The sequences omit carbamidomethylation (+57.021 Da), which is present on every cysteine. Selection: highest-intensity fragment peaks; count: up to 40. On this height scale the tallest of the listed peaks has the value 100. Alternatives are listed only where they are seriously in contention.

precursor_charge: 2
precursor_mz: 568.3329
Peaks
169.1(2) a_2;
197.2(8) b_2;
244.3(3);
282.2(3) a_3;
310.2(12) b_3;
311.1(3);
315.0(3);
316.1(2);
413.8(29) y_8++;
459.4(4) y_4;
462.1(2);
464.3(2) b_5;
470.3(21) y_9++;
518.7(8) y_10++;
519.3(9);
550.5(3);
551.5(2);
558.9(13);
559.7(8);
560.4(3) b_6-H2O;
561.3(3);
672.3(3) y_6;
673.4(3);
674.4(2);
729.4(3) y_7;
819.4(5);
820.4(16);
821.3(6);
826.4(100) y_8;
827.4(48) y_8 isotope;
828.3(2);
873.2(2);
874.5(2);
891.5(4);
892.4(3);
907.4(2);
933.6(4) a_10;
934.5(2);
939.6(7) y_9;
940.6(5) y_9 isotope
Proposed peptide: VPIPGNVLNGR, 99%
Modified residues: none | Precursor neutral mass: 1134.651 Da

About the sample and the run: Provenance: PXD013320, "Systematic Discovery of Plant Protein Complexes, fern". The sample under study is from Ceratopteris richardii. Digestion protease: trypsin. Acquisition instrument: Orbitrap Fusion. Fragments were measured at unit resolution, so match them within 0.5 m/z.